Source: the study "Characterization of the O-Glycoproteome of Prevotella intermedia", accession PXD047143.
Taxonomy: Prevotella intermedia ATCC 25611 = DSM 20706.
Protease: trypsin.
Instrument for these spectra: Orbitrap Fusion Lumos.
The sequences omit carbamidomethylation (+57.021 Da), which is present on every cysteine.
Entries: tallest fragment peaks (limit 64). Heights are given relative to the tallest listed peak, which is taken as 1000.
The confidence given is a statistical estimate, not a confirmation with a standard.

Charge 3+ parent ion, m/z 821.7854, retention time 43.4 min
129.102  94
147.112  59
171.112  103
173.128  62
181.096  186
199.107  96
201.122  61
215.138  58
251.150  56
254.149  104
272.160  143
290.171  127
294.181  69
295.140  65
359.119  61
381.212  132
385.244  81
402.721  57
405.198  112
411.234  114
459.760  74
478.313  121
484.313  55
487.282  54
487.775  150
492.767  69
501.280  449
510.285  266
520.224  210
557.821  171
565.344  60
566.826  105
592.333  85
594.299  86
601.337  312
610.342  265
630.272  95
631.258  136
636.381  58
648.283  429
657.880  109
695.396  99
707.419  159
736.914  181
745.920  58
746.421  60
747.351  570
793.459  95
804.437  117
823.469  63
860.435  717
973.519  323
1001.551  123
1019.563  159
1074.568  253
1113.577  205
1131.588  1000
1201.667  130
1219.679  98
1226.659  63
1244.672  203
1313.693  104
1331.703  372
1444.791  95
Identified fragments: y1-H2O 129.10 | y1 147.11 | internal LG 171.11 | internal LS-CO 173.13 | internal PT-H2O 181.10 | internal PT 199.11 | internal LS 201.12 | internal TL 215.14 | internal HL 251.15 | y2-H2O 272.16 | y2 290.17 | internal QDD 359.12 | internal LGTI 385.24 | b8-NH3++ 402.72 | y3 405.20 | b8++ 411.23 | b9++ 459.76 | b4 478.31 | b10-H2O++ 501.28 | b10++ 510.29 | y4 520.22 | b11-H2O++ 557.82 | b5 565.34 | b11++ 566.83 | b12-H2O++ 601.34 | b12++ 610.34 | y5-H2O 630.27 | y5-NH3 631.26 | b6 636.38 | y5 648.28 | b13-H2O++ 657.88 | b14++ 695.40 | b7 707.42 | b15-H2O++ 736.91 | b15++ 745.92 | b15++ iso1 746.42 | y6 747.35 | b16-H2O++ 793.46 | b8-NH3 804.44 | y7 860.44 | y8 973.52 | b10-H2O 1001.55 | b10 1019.56 | y9 1074.57 | y10-H2O 1113.58 | y10 1131.59 | b12-H2O 1201.67 | b12 1219.68 | y11-H2O 1226.66 | y11 1244.67 | y12-H2O 1313.69 | y12 1331.70 | y13 1444.79
Interpretation: KVHLSAANPTLSLGTILVQDDE[+14.0157]K
Est. probability: 0.90
Modified residues: methylation on E22
Theoretical neutral mass: 2462.3381 Da
Error: -1.5 ppm
Share of listed intensity explained: 91%
Cleavages seen: 19 of 22
Measured neutral mass: 2462.334 Da